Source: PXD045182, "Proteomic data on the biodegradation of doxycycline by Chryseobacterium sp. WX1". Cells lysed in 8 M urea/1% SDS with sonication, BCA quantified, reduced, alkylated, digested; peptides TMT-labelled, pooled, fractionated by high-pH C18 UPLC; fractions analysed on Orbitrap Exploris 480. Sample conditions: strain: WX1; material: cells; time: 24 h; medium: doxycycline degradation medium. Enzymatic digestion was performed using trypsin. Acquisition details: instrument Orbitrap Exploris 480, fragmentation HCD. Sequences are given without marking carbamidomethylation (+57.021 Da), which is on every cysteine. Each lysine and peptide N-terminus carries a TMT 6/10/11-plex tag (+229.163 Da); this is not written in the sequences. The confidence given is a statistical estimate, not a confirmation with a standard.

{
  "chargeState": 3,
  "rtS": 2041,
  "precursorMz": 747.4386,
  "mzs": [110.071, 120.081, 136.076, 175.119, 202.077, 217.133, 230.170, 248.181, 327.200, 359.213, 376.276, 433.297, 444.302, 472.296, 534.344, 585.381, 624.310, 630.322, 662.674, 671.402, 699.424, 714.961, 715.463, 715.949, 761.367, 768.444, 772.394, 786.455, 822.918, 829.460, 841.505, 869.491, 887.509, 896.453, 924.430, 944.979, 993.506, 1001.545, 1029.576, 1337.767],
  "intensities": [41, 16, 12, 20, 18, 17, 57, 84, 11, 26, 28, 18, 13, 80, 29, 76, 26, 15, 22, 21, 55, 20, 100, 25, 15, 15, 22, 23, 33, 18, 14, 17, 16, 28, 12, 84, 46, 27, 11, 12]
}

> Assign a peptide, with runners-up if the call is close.
* TLQQEVTLSGIGLHTGK - near certain, 99%

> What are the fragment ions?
{"immonium H": 110.071, "intact tag": 230.170, "y4-H2O++": 327.200, "y1": 376.276, "y2": 433.297, "b2": 444.302, "y3": 534.344, "y4": 671.402, "b5": 829.460, "y6": 841.505, "b7": 1029.576}